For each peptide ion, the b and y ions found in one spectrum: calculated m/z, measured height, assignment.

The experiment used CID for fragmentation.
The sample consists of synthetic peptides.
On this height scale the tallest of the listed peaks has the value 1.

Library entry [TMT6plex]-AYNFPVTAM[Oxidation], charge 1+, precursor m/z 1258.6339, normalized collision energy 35
464.2707 : 0.06 "b2"
534.2592 : 0.08 "y5"
578.3136 : 0.35 "b3"
681.3276 : 0.07 "y6"
725.3820 : 1.00 "b4"
795.3705 : 0.02 "y7"
822.4348 : 0.09 "b5"
921.5032 : 0.58 "b6"
958.4339 : 0.04 "y8"
1022.5508 : 0.55 "b7"
1093.5880 : 0.94 "b8"

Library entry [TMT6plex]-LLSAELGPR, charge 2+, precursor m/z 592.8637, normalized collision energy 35
175.1190 : 0.01 "y1"
272.1717 : 0.02 "y2"
329.1932 : 0.04 "y3"
343.2543 : 0.24 "b1"
442.2773 : 1.00 "y4"
456.3383 : 0.16 "b2"
543.3704 : 0.08 "b3"
571.3198 : 0.02 "y5"
614.4075 : 0.09 "b4"
642.3569 : 0.05 "y6"
729.3890 : 0.20 "y7"
743.4501 : 0.93 "b5"
842.4730 : 0.37 "y8"
856.5341 : 0.22 "b6"
913.5556 : 0.23 "b7"
1010.6083 : 0.03 "b8"

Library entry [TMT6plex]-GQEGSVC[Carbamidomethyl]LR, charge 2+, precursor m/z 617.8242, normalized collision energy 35
175.1190 : 0.07 "y1"
274.1547 : 0.05 "y4^2"
287.1917 : 0.17 "b1"
288.2030 : 0.09 "y2"
317.6707 : 0.02 "y5^2"
415.2502 : 0.27 "b2"
448.2337 : 0.08 "y3"
474.7320 : 0.03 "y8^2"
544.2928 : 0.77 "b3"
547.3021 : 0.12 "y4"
601.3143 : 0.25 "b4"
634.3341 : 0.08 "y5"
688.3463 : 0.68 "b5"
691.3556 : 1.00 "y6"
787.4147 : 0.78 "b6"
820.3982 : 0.27 "y7"
947.4454 : 0.60 "b7"
948.4567 : 0.42 "y8"
1060.5294 : 0.38 "b8"

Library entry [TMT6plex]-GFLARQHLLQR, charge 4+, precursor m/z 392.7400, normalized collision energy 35
175.1190 : 0.06 "y1"
208.6344 : 0.01 "y3^2"
265.1765 : 0.07 "y4^2"
287.1917 : 0.01 "b1"
303.1775 : 0.26 "y2"
317.5263 : 0.09 "y7^3"
341.2053 : 0.02 "y8^3"
347.2048 : 0.17 "b7^3"
378.9000 : 0.03 "y9^3"
384.8995 : 0.10 "b8^3"
387.7448 : 0.01 "b5^2"
416.2616 : 0.53 "y3"
422.5942 : 0.03 "b9^3"
434.2601 : 0.09 "b2"
451.7741 : 0.10 "b6^2"
465.2804 : 0.03 "b10^3"
475.7858 : 0.14 "y7^2"
511.3043 : 0.14 "y8^2"
520.3036 : 1.00 "b7^2"
529.3456 : 0.12 "y4"
547.3442 : 0.02 "b3"
567.8464 : 0.01 "y9^2"
576.8456 : 0.14 "b8^2"
618.3813 : 0.01 "b4"
633.3876 : 0.02 "b9^2"

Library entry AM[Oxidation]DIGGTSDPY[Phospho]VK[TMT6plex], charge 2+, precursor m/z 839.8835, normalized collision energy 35
334.1067 : 0.07 "b3"
376.2757 : 0.18 "y1"
447.1908 : 0.09 "b4"
475.3441 : 0.05 "y2"
504.2122 : 0.04 "b5"
559.7703 : 0.02 "y7^2"
561.2337 : 0.04 "b6"
588.2810 : 0.02 "y8^2"
616.7917 : 0.05 "y9^2"
662.2814 : 0.07 "b7"
673.3337 : 0.09 "y10^2"
718.3738 : 0.05 "y3"
730.8472 : 0.08 "y11^2"
749.3134 : 0.07 "b8"
804.3649 : 0.07 "y12^2"
815.4266 : 1.00 "y4"
864.3404 : 0.29 "b9"
930.4535 : 0.21 "y5"
961.3931 : 0.04 "b10"
1017.4855 : 0.17 "y6"
1118.5332 : 0.07 "y7"
1175.5547 : 0.09 "y8"
1204.4229 : 0.02 "b11"
1232.5762 : 0.24 "y9"
1303.4912 : 0.08 "b12"
1345.6602 : 0.02 "y10"
1460.6871 : 0.01 "y11"

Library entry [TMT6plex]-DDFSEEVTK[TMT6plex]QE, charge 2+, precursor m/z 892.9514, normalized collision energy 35
345.1971 : 0.29 "b1"
460.2241 : 1.00 "b2"
607.2925 : 0.22 "b3"
633.3769 : 0.27 "y3"
694.3245 : 0.18 "b4"
734.4246 : 0.60 "y4"
755.3955 : 0.73 "b9^2"
819.4248 : 0.92 "b10^2"
823.3671 : 0.42 "b5"
833.4930 : 0.42 "y5"
952.4097 : 0.69 "b6"
962.5356 : 0.40 "y6"
1051.4781 : 0.47 "b7"
1091.5781 : 0.19 "y7"
1152.5258 : 0.16 "b8"
1178.6102 : 0.42 "y8"
1325.6786 : 0.85 "y9"
1440.7056 : 0.27 "y10"
1509.7837 : 0.02 "b9"